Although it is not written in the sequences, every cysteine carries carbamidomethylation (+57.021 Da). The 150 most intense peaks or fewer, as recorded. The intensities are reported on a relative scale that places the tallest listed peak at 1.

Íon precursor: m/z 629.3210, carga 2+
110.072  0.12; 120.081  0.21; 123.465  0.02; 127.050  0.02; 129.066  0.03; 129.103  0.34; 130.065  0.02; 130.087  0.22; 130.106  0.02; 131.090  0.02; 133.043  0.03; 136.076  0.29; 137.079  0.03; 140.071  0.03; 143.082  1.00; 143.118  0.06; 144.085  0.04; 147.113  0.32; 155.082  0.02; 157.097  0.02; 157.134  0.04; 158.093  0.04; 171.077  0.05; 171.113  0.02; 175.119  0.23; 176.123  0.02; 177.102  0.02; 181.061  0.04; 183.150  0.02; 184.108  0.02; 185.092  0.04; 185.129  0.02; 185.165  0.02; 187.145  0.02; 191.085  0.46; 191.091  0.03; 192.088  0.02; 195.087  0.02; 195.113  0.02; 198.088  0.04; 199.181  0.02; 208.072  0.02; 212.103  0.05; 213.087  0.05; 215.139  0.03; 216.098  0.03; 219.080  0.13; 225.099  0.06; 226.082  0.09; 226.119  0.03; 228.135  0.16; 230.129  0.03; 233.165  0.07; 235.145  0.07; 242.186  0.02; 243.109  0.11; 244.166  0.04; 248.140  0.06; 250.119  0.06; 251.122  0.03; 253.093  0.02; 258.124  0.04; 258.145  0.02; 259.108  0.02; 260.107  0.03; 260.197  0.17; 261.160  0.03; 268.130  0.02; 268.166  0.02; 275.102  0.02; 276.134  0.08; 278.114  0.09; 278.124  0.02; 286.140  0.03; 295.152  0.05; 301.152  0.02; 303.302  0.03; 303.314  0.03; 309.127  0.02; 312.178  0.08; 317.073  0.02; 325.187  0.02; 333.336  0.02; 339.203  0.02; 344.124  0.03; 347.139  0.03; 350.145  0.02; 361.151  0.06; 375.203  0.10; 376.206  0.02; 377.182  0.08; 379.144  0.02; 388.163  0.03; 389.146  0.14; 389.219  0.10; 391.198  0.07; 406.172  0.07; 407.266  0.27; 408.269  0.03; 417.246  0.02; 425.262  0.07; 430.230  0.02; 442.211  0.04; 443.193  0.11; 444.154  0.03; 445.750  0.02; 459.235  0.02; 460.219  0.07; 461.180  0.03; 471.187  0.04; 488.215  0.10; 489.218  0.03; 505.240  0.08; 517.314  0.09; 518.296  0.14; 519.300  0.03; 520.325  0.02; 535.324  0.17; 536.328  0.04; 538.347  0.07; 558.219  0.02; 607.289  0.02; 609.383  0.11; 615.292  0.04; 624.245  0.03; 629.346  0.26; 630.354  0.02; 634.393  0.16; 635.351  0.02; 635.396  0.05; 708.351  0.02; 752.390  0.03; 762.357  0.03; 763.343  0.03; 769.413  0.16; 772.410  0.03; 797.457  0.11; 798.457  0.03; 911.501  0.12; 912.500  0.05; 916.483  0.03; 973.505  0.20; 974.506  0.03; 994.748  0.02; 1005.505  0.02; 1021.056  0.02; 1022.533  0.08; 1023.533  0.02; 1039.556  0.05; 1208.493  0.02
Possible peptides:
#1 SMQNYVQFLK, 0.99
Chemical formula: C57H88N14O16S; Bond coverage: 8 of 9; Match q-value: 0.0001; From protein: Outer dense fiber protein 2 (Odf2, A3KGV1); Residues: 792-801; Precursor neutral mass: 1256.627 Da; Residues the ladder does not order: S1-M2
Marked peaks: 191.085 a2, 129.103 y1-H2O, 147.113 y1, 136.076 immonium Y, 407.266 y3, 130.087 y1-NH3, 120.081 immonium F, 535.324 y4, 260.197 y2, 634.393 y5, 518.296 y4-NH3, 219.080 b2, 911.501 y7, 797.457 y6, 389.219 int. QFL, 375.203 int. VQF, 517.314 y4-H2O, 1022.533 y8-NH3, 377.182 int. NYV, 505.240 int. QNYV, 406.172 int. QNY, 391.198 int. YVQ, 912.500 y7 13C, 1039.556 y8, 635.396 y5 13C, 536.328 y4 13C, 408.269 y3 13C, 519.300 y4-NH3 13C, 444.154 b4-NH3, 137.079 immonium Y 13C, 624.245 b5, 461.180 b4, 347.139 b3, 798.457 y6 13C, 192.088 a2 13C, 1023.533 y8-NH3 13C, 130.106 y1-H2O 13C, 376.206 int. VQF 13C, 131.090 y1-NH3 13C, 242.186 y2-H2O

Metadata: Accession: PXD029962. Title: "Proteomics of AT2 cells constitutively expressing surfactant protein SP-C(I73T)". Species: Mus musculus. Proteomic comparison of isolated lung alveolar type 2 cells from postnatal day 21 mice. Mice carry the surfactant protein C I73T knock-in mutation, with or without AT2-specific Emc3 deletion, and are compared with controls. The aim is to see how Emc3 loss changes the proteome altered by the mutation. Experimental condition: strain: C57BL/6J; material: isolated lung alveolar type 2 cells; genotype: wild type (WT/CreERT). Proteolysis: trypsin. Recorded with HCD fragmentation (instrument: Q Exactive HF).